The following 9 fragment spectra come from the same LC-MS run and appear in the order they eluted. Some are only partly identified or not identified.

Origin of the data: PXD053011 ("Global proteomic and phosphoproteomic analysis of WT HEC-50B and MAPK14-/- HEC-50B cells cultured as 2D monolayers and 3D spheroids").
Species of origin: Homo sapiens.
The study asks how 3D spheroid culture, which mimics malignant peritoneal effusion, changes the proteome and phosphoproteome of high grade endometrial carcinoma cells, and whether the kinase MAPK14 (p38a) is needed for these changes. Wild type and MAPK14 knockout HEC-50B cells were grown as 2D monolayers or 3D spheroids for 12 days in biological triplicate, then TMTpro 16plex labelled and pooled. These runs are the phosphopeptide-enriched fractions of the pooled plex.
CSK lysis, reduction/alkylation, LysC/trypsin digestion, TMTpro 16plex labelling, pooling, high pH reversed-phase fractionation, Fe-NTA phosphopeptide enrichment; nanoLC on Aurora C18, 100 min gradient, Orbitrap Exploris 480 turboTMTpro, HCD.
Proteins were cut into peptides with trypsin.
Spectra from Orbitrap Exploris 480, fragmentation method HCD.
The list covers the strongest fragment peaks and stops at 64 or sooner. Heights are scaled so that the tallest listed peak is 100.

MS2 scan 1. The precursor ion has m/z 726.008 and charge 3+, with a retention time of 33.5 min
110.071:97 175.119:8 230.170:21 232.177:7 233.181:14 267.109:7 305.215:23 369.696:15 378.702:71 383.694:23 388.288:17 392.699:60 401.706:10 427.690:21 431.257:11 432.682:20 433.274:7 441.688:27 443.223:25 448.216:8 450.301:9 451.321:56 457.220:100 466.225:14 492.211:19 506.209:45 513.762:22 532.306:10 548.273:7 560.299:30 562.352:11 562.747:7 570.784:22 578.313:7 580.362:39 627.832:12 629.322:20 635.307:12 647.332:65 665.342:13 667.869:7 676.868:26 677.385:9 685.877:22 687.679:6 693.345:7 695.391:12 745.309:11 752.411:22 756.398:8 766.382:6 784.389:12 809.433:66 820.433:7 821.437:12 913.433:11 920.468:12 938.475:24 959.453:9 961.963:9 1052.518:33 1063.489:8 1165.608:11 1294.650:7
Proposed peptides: {"(+304.21)-GSES(+79.97)HELNEGGDEK(+304.21)": "likely", "(+304.21)-GS(+79.97)ESHELNEGGDEK(+304.21)": "unlikely"}
Positional isomers that this scan does not fully resolve.
From protein: F-actin-uncapping protein LRRC16A (CARMIL1, Q5VZK9)
Position in protein: 1046-1059
Labelled peaks, taking the likeliest candidate:
110.071 97 Imm-H
175.119 8 n/a
230.170 21 n/a
232.177 7 n/a
233.181 14 n/a
267.109 7 internal HE
305.215 23 intact tag
369.696 15 n/a
378.702 71 n/a
383.694 23 n/a
388.288 17 n/a
392.699 60 b_5-98^2+
401.706 10 n/a
427.690 21 n/a
431.257 11 b_2-18
432.682 20 b_5-18^2+
433.274 7 n/a
441.688 27 b_5^2+
443.223 25 n/a
448.216 8 n/a
450.301 9 n/a
451.321 56 y_1
457.220 100 b_6-98^2+
466.225 14 n/a
492.211 19 n/a
506.209 45 b_6^2+
513.762 22 b_7-98^2+
532.306 10 n/a
548.273 7 n/a
560.299 30 b_3-18
562.352 11 y_2-18
562.747 7 b_7^2+
570.784 22 b_8-98^2+
578.313 7 b_3
580.362 39 y_2
627.832 12 n/a
629.322 20 n/a
635.307 12 b_9-98^2+
647.332 65 b_4-98
665.342 13 n/a
667.869 7 n/a
676.868 26 n/a
677.385 9 y_3-18
685.877 22 n/a
687.679 6 n/a
693.345 7 p-98^3+
695.391 12 y_3
745.309 11 b_4
752.411 22 y_4
756.398 8 n/a
766.382 6 n/a
784.389 12 b_5-98
809.433 66 y_5
820.433 7 n/a
821.437 12 n/a
913.433 11 b_6-98
920.468 12 y_6-18
938.475 24 y_6
959.453 9 n/a
961.963 9 n/a
1052.518 33 y_7
1063.489 8 n/a
1165.608 11 y_8
1294.650 7 y_9

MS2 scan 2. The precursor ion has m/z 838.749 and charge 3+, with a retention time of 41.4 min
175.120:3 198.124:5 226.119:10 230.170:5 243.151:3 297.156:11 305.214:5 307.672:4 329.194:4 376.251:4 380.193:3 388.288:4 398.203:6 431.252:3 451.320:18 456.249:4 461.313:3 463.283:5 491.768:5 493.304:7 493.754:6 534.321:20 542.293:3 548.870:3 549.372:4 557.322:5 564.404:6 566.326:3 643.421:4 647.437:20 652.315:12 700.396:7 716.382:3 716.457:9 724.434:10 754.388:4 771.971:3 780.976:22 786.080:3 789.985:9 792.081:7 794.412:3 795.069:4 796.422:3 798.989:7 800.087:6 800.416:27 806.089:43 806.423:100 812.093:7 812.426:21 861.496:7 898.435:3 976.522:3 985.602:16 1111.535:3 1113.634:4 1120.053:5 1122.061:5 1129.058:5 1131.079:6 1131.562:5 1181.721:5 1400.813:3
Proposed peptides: {"(+304.21)-RLS(+79.97)LGQGDSTEAATEERGPR": "probable"}
Bonds covered: 8 of 19
From protein: Protein FAM83H (FAM83H, Q6ZRV2)
Position in protein: 1001-1020
Labelled peaks:
175.120 3 y_1
198.124 5 n/a
226.119 10 n/a
230.170 5 n/a
243.151 3 y_4^2+
297.156 11 n/a
305.214 5 intact tag
307.672 4 y_5^2+
329.194 4 y_3
376.251 4 n/a
380.193 3 n/a
388.288 4 n/a
398.203 6 n/a
431.252 3 n/a
451.320 18 n/a
456.249 4 b_5^2+
461.313 3 b_1
463.283 5 n/a
491.768 5 n/a
493.304 7 n/a
493.754 6 y_9^2+
534.321 20 n/a
542.293 3 n/a
548.870 3 n/a
549.372 4 n/a
557.322 5 b_8-98^2+
564.404 6 n/a
566.326 3 n/a
643.421 4 b_3-98
647.437 20 n/a
652.315 12 y_12^2+
700.396 7 n/a
716.382 3 n/a
716.457 9 n/a
724.434 10 n/a
754.388 4 n/a
771.971 3 n/a
780.976 22 n/a
786.080 3 n/a
789.985 9 n/a
792.081 7 n/a
794.412 3 n/a
795.069 4 n/a
796.422 3 n/a
798.989 7 n/a
800.087 6 n/a
800.416 27 n/a
806.089 43 p-98^3+
806.423 100 p-98^3+ isotope
812.093 7 n/a
812.426 21 n/a
861.496 7 n/a
898.435 3 y_8-17
976.522 3 n/a
985.602 16 n/a
1111.535 3 n/a
1113.634 4 b_8-98
1120.053 5 n/a
1122.061 5 n/a
1129.058 5 n/a
1131.079 6 n/a
1131.562 5 n/a
1181.721 5 n/a
1400.813 3 n/a
Another precursor seems to contribute: (+304.21)-ASAPS(+79.97)PNAQVAC(+57.02)DHC(+57.02)LK(+304.21)/3 at m/z 838.74, with 451.320 y_1, 463.283 b_2, 534.321 b_3, 564.404 y_2, 724.434 y_3, 861.496 y_4, 976.522 y_5

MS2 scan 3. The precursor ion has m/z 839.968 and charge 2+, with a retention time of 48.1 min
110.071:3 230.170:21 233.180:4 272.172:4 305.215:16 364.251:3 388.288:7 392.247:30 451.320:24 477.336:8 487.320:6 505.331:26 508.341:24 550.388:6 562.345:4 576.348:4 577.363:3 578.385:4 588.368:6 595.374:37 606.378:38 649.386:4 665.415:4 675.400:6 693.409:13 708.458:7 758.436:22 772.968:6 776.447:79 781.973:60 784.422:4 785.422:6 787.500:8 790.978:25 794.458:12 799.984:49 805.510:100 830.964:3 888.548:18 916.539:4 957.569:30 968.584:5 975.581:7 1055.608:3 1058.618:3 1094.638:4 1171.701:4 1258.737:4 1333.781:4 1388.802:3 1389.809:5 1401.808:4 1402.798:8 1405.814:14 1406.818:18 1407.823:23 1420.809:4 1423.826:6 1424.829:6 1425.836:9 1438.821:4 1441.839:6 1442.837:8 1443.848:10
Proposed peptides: {"(+304.21)-SITST(+79.97)PLSGK(+304.21)": "confident"}
Bonds covered: 9 of 9
From protein: Ankycorbin (RAI14, Q9P0K7)
Position in protein: 293-302
Labelled peaks:
110.071 3 n/a
230.170 21 n/a
233.180 4 n/a
272.172 4 n/a
305.215 16 intact tag
364.251 3 a_1
388.288 7 n/a
392.247 30 b_1
451.320 24 y_1
477.336 8 a_2
487.320 6 b_2-18
505.331 26 b_2
508.341 24 y_2
550.388 6 n/a
562.345 4 n/a
576.348 4 n/a
577.363 3 y_3-18
578.385 4 a_3
588.368 6 b_3-18
595.374 37 y_3
606.378 38 b_3
649.386 4 n/a
665.415 4 a_4
675.400 6 b_4-18
693.409 13 b_4
708.458 7 y_4
758.436 22 n/a
772.968 6 n/a
776.447 79 b_5-98
781.973 60 n/a
784.422 4 n/a
785.422 6 n/a
787.500 8 y_5-18
790.978 25 p-98^2+
794.458 12 n/a
799.984 49 n/a
805.510 100 y_5
830.964 3 p-18^2+
888.548 18 y_6-98
916.539 4 n/a
957.569 30 n/a
968.584 5 n/a
975.581 7 y_7-98
1055.608 3 n/a
1058.618 3 n/a
1094.638 4 n/a
1171.701 4 n/a
1258.737 4 n/a
1333.781 4 n/a
1388.802 3 n/a
1389.809 5 n/a
1401.808 4 n/a
1402.798 8 n/a
1405.814 14 n/a
1406.818 18 n/a
1407.823 23 n/a
1420.809 4 n/a
1423.826 6 n/a
1424.829 6 n/a
1425.836 9 n/a
1438.821 4 n/a
1441.839 6 n/a
1442.837 8 n/a
1443.848 10 n/a

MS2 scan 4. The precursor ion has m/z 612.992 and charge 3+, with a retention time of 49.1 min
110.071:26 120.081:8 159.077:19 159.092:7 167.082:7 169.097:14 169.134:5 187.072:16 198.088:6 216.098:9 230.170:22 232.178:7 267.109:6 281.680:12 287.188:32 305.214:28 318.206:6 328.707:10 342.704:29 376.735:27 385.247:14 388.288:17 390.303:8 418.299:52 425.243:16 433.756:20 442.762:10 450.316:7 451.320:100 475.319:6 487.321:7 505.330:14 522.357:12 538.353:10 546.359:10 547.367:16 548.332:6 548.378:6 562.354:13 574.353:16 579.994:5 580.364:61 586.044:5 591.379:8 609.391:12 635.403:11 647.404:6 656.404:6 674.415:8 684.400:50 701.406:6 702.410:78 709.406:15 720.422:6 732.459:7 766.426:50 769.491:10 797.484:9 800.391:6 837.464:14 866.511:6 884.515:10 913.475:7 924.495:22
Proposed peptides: {"(+304.21)-LSS(+79.97)QISAGEEK(+304.21)": "probable"}
Bonds covered: 9 of 10
From protein: Protein LYRIC (MTDH, Q86UE4)
Position in protein: 293-303
Labelled peaks:
110.071 26 n/a
120.081 8 n/a
159.077 19 internal SA
159.092 7 n/a
167.082 7 n/a
169.097 14 n/a
169.134 5 n/a
187.072 16 internal GE
198.088 6 internal SAG-18
216.098 9 internal SAG
230.170 22 n/a
232.178 7 n/a
267.109 6 n/a
281.680 12 y_2-18^2+
287.188 32 n/a
305.214 28 intact tag
318.206 6 n/a
328.707 10 n/a
342.704 29 n/a
376.735 27 n/a
385.247 14 n/a
388.288 17 n/a
390.303 8 a_1
418.299 52 b_1
425.243 16 n/a
433.756 20 n/a
442.762 10 n/a
450.316 7 n/a
451.320 100 y_1
475.319 6 n/a
487.321 7 b_2-18
505.330 14 b_2
522.357 12 n/a
538.353 10 n/a
546.359 10 n/a
547.367 16 n/a
548.332 6 n/a
548.378 6 n/a
562.354 13 y_2-18
574.353 16 b_3-98
579.994 5 n/a
580.364 61 y_2
586.044 5 n/a
591.379 8 n/a
609.391 12 n/a
635.403 11 n/a
647.404 6 n/a
656.404 6 n/a
674.415 8 n/a
684.400 50 n/a
701.406 6 n/a
702.410 78 b_4-98
709.406 15 y_3
720.422 6 n/a
732.459 7 n/a
766.426 50 y_4
769.491 10 n/a
797.484 9 n/a
800.391 6 b_4
837.464 14 y_5
866.511 6 n/a
884.515 10 n/a
913.475 7 b_5
924.495 22 y_6

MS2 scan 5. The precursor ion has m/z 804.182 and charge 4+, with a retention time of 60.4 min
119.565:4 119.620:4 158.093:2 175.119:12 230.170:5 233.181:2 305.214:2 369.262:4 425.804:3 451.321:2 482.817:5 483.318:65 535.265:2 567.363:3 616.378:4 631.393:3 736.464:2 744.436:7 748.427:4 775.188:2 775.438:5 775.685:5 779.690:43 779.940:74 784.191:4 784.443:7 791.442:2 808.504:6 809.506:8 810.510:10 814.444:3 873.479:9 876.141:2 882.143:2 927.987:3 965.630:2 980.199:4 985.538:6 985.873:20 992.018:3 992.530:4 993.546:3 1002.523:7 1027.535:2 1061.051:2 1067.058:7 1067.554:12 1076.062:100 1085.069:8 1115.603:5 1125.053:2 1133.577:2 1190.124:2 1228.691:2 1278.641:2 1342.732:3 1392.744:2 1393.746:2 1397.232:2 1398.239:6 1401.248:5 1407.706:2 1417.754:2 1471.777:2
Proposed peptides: {"(+304.21)-K(+304.21)LDPAQSAS(+79.97)RENLLEEQGSIALR": "possible", "(+304.21)-K(+304.21)LDPAQS(+79.97)ASRENLLEEQGSIALR": "possible"}
Positional isomers that this scan does not fully resolve.
From protein: Spectrin alpha chain, non-erythrocytic 1 (SPTAN1, Q13813)
Position in protein: 1023-1045
Labelled peaks, taking the likeliest candidate:
119.565 4 n/a
119.620 4 n/a
158.093 2 y_1-17
175.119 12 y_1
230.170 5 n/a
233.181 2 n/a
305.214 2 intact tag
369.262 4 b_1^2+
425.804 3 b_2^2+
451.321 2 n/a
482.817 5 n/a
483.318 65 b_3^2+
535.265 2 n/a
567.363 3 b_5^2+
616.378 4 y_6
631.393 3 b_6^2+
736.464 2 n/a
744.436 7 y_7
748.427 4 n/a
775.188 2 n/a
775.438 5 n/a
775.685 5 n/a
779.690 43 p-98^4+
779.940 74 p-98^4+ isotope
784.191 4 n/a
784.443 7 n/a
791.442 2 n/a
808.504 6 n/a
809.506 8 n/a
810.510 10 n/a
814.444 3 y_14^2+
873.479 9 y_8
876.141 2 n/a
882.143 2 n/a
927.987 3 b_11-17^2+
965.630 2 b_3
980.199 4 n/a
985.538 6 n/a
985.873 20 n/a
992.018 3 y_18-98^2+
992.530 4 n/a
993.546 3 n/a
1002.523 7 y_9
1027.535 2 y_19-98^2+
1061.051 2 n/a
1067.058 7 n/a
1067.554 12 n/a
1076.062 100 y_20-98^2+
1085.069 8 n/a
1115.603 5 y_10
1125.053 2 y_20^2+
1133.577 2 y_21-98^2+
1190.124 2 y_22-98^2+
1228.691 2 y_11
1278.641 2 n/a
1342.732 3 y_12
1392.744 2 n/a
1393.746 2 n/a
1397.232 2 n/a
1398.239 6 n/a
1401.248 5 n/a
1407.706 2 n/a
1417.754 2 n/a
1471.777 2 y_13

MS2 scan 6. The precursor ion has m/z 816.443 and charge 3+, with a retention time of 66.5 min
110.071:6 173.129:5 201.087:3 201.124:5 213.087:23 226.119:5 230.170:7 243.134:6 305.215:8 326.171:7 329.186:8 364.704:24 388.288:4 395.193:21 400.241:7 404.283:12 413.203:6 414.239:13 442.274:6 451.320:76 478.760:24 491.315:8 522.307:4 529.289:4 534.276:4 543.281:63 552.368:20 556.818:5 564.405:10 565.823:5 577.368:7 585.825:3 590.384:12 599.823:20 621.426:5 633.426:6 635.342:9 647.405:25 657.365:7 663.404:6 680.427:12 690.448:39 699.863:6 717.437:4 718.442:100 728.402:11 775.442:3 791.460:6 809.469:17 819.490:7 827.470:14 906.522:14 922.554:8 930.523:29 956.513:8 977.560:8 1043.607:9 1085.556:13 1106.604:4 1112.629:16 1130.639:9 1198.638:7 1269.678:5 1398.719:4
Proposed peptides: {"(+304.21)-VSVGAPDLSLEASEGS(+79.97)IK(+304.21)": "probable"}
Bonds covered: 10 of 17
From protein: Neuroblast differentiation-associated protein AHNAK (AHNAK, Q09666)
Position in protein: 5385-5402
Labelled peaks:
110.071 6 n/a
173.129 5 internal LS-28
201.087 3 internal EA
201.124 5 internal LS
213.087 23 internal PD
226.119 5 internal GAP
230.170 7 n/a
243.134 6 internal LE
305.215 8 intact tag
326.171 7 internal PDL
329.186 8 n/a
364.704 24 n/a
388.288 4 n/a
395.193 21 n/a
400.241 7 n/a
404.283 12 b_1
413.203 6 internal PDLS
414.239 13 n/a
442.274 6 n/a
451.320 76 y_1
478.760 24 n/a
491.315 8 b_2
522.307 4 n/a
529.289 4 n/a
534.276 4 n/a
543.281 63 n/a
552.368 20 n/a
556.818 5 n/a
564.405 10 y_2
565.823 5 n/a
577.368 7 n/a
585.825 3 n/a
590.384 12 b_3
599.823 20 n/a
621.426 5 n/a
633.426 6 y_3-98
635.342 9 n/a
647.405 25 b_4
657.365 7 n/a
663.404 6 n/a
680.427 12 n/a
690.448 39 y_4-98
699.863 6 n/a
717.437 4 n/a
718.442 100 b_5
728.402 11 n/a
775.442 3 n/a
791.460 6 n/a
809.469 17 n/a
819.490 7 y_5-98
827.470 14 n/a
906.522 14 y_6-98
922.554 8 n/a
930.523 29 b_7
956.513 8 n/a
977.560 8 y_7-98
1043.607 9 b_8
1085.556 13 n/a
1106.604 4 y_8-98
1112.629 16 b_9-18
1130.639 9 b_9
1198.638 7 n/a
1269.678 5 n/a
1398.719 4 n/a

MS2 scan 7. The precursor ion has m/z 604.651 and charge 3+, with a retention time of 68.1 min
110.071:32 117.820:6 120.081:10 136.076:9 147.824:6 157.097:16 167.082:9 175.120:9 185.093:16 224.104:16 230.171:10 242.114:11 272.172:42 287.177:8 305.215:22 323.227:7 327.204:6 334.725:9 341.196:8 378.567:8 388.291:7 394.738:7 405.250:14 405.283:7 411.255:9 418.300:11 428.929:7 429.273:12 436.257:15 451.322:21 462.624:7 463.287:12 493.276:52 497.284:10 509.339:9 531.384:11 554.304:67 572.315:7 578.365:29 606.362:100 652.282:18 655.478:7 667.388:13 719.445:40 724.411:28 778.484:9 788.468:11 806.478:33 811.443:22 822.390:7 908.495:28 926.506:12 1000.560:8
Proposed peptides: {"(+304.21)-MGLLSPSGIGGVS(+79.97)PR": "confident"}
Bonds covered: 9 of 14
From protein: Protein Smaug homolog 2 (SAMD4B, Q5PRF9)
Position in protein: 588-602
Labelled peaks:
110.071 32 n/a
117.820 6 n/a
120.081 10 n/a
136.076 9 n/a
147.824 6 n/a
157.097 16 internal GV
167.082 9 internal SP-18
175.120 9 y_1
185.093 16 internal SP
224.104 16 internal PSG-18
230.171 10 n/a
242.114 11 internal PSG
272.172 42 y_2
287.177 8 n/a
305.215 22 intact tag
323.227 7 n/a
327.204 6 internal IGGV
334.725 9 n/a
341.196 8 y_3-98
378.567 8 n/a
388.291 7 n/a
394.738 7 n/a
405.250 14 n/a
405.283 7 n/a
411.255 9 n/a
418.300 11 n/a
428.929 7 n/a
429.273 12 n/a
436.257 15 b_1
451.322 21 n/a
462.624 7 n/a
463.287 12 n/a
493.276 52 b_2
497.284 10 y_5-98
509.339 9 n/a
531.384 11 n/a
554.304 67 y_6-98
572.315 7 n/a
578.365 29 a_3
606.362 100 b_3
652.282 18 y_6
655.478 7 n/a
667.388 13 y_7-98
719.445 40 b_4
724.411 28 y_8-98
778.484 9 a_5
788.468 11 b_5-18
806.478 33 b_5
811.443 22 y_9-98
822.390 7 y_8
908.495 28 y_10-98
926.506 12 n/a
1000.560 8 n/a

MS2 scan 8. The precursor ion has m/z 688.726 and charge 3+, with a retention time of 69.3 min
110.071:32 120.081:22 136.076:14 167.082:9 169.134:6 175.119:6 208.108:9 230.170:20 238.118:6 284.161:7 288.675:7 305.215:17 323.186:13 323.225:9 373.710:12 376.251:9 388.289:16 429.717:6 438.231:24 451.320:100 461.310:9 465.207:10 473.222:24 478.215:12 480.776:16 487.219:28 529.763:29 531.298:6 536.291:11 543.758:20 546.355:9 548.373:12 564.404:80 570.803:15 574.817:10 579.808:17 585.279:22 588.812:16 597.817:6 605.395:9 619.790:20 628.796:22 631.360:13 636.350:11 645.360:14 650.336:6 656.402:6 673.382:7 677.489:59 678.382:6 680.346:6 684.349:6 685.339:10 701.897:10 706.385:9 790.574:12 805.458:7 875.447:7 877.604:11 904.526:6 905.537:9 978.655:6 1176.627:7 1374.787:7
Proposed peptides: {"(+304.21)-RDS(+79.97)TEITSILLK(+304.21)": "confident"}
Bonds covered: 9 of 11
From protein: E3 ubiquitin-protein ligase HACE1 (HACE1, Q8IYU2)
Position in protein: 383-394
Labelled peaks:
110.071 32 n/a
120.081 22 n/a
136.076 14 n/a
167.082 9 n/a
169.134 6 n/a
175.119 6 n/a
208.108 9 n/a
230.170 20 n/a
238.118 6 n/a
284.161 7 n/a
288.675 7 b_2^2+
305.215 17 intact tag
323.186 13 b_3-98^2+
323.225 9 n/a
373.710 12 b_4-98^2+
376.251 9 n/a
388.289 16 n/a
429.717 6 n/a
438.231 24 b_5-98^2+
451.320 100 y_1
461.310 9 b_1
465.207 10 n/a
473.222 24 n/a
478.215 12 b_5-18^2+
480.776 16 n/a
487.219 28 b_5^2+
529.763 29 n/a
531.298 6 n/a
536.291 11 n/a
543.758 20 b_6^2+
546.355 9 n/a
548.373 12 n/a
564.404 80 y_2
570.803 15 n/a
574.817 10 n/a
579.808 17 n/a
585.279 22 b_7-18^2+
588.812 16 b_8-98^2+
597.817 6 n/a
605.395 9 n/a
619.790 20 n/a
628.796 22 b_8-18^2+
631.360 13 n/a
636.350 11 n/a
645.360 14 b_3-98
650.336 6 n/a
656.402 6 n/a
673.382 7 n/a
677.489 59 y_3
678.382 6 n/a
680.346 6 n/a
684.349 6 n/a
685.339 10 b_9-18^2+
701.897 10 b_10-98^2+
706.385 9 n/a
790.574 12 y_4
805.458 7 n/a
875.447 7 b_5-98
877.604 11 y_5
904.526 6 n/a
905.537 9 n/a
978.655 6 y_6
1176.627 7 b_8-98
1374.787 7 n/a

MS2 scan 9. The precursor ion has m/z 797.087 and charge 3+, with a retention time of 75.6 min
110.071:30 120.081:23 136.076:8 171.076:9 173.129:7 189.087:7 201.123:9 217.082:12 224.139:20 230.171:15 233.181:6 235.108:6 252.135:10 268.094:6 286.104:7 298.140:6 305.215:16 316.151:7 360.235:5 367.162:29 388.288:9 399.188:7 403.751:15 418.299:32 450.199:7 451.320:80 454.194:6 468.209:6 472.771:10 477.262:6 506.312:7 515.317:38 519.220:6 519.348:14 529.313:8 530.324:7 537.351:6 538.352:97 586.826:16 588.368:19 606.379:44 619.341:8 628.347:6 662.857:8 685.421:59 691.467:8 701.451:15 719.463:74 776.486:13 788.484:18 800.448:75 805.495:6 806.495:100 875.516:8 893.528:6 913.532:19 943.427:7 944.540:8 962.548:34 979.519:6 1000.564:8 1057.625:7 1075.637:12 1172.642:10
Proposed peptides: {"(+304.21)-ITSLSSS(+79.97)LDTSLDFSK(+304.21)": "probable", "(+304.21)-ITSLSSSLDT(+79.97)SLDFSK(+304.21)": "unlikely"}
Positional isomers that this scan does not fully resolve.
Bonds covered: 12 of 15
From protein: UV radiation resistance-associated gene protein (UVRAG, Q9P2Y5)
Position in protein: 544-559
Labelled peaks, taking the likeliest candidate:
110.071 30 n/a
120.081 23 Imm-F
136.076 8 n/a
171.076 9 internal TS-18
173.129 7 internal SL-28
189.087 7 internal TS
201.123 9 internal SL
217.082 12 internal DT
224.139 20 n/a
230.171 15 n/a
233.181 6 n/a
235.108 6 internal FS
252.135 10 n/a
268.094 6 n/a
286.104 7 n/a
298.140 6 internal SLD-18
305.215 16 intact tag
316.151 7 internal SLD
360.235 5 n/a
367.162 29 n/a
388.288 9 n/a
399.188 7 n/a
403.751 15 n/a
418.299 32 b_1
450.199 7 n/a
451.320 80 y_1
454.194 6 n/a
468.209 6 n/a
472.771 10 n/a
477.262 6 n/a
506.312 7 n/a
515.317 38 n/a
519.220 6 n/a
519.348 14 b_2
529.313 8 n/a
530.324 7 n/a
537.351 6 n/a
538.352 97 y_2
586.826 16 n/a
588.368 19 b_3-18
606.379 44 b_3
619.341 8 n/a
628.347 6 n/a
662.857 8 n/a
685.421 59 y_3
691.467 8 a_4
701.451 15 b_4-18
719.463 74 b_4
776.486 13 n/a
788.484 18 b_5-18
800.448 75 y_4
805.495 6 n/a
806.495 100 b_5
875.516 8 b_6-18
893.528 6 b_6
913.532 19 y_5
943.427 7 n/a
944.540 8 n/a
962.548 34 b_7-98
979.519 6 n/a
1000.564 8 y_6
1057.625 7 n/a
1075.637 12 b_8-98
1172.642 10 n/a